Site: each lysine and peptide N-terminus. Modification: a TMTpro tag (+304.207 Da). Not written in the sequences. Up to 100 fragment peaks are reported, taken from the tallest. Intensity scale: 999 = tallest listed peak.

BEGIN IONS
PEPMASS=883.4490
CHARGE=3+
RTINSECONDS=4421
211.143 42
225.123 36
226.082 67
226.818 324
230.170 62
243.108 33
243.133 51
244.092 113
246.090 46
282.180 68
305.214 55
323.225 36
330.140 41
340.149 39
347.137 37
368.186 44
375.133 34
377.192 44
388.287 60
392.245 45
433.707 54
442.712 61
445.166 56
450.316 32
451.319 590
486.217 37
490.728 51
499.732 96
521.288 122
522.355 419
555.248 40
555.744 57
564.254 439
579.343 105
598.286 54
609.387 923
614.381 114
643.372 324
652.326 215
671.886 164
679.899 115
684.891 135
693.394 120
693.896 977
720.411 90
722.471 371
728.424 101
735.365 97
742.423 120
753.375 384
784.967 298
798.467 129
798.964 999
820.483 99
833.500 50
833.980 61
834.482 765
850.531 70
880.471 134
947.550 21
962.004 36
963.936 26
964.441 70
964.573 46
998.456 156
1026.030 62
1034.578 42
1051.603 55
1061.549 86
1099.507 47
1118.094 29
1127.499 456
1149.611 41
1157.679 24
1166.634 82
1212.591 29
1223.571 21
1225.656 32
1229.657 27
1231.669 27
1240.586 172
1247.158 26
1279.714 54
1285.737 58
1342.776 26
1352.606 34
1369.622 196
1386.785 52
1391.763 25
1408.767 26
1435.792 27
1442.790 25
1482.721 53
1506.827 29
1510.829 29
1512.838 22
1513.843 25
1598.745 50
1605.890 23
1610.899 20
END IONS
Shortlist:
1. SEMTMNEIEIDSNQLSAK, 0.99
Elemental formula: C98[13C]14H188N24[15N]4O40S2; Share of listed intensity explained: 40%; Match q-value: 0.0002; Protein: ABC transporter, membrane spanning protein (appC, Q6ML29); Location: 2-19; Protein's organism: Bdellovibrio bacteriovorus; Observed mass: 2647.325 Da
Fragment annotation:
mz,ion
609.39,y3
451.32,y1
1127.50,b7
522.36,y2
753.38,b4
722.47,y4
652.33,b3
1369.62,b9
1240.59,b8
998.46,b6
521.29,b2
735.37,b4-H2O
1166.63,y8
850.53,y5
445.17,int(DSNQ)
305.21,intact tag
1051.60,y7
1279.71,y9
1482.72,b10
833.50,y5-NH3
1099.51,a7
964.57,y6
392.25,b1
1034.58,y7-NH3
330.14,int(SNQ)
1149.61,y8-NH3
486.22,int(NEIE)
347.14,int(TMN)
1352.61,b9-NH3
375.13,int(MNE)
1212.59,a8
1408.77,y10
947.55,y6-NH3

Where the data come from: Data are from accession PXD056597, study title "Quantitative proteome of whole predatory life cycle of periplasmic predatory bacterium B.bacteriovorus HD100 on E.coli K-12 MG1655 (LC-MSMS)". Species sampled: Bdellovibrio bacteriovorus HD100. Conditions of this sample: strain: HD100 and K-12 MG1655; material: cell pellet; genotype: wild type; medium: Ca/HEPES buffer. Proteolysis: trypsin. The peptides were measured on Orbitrap Fusion Lumos.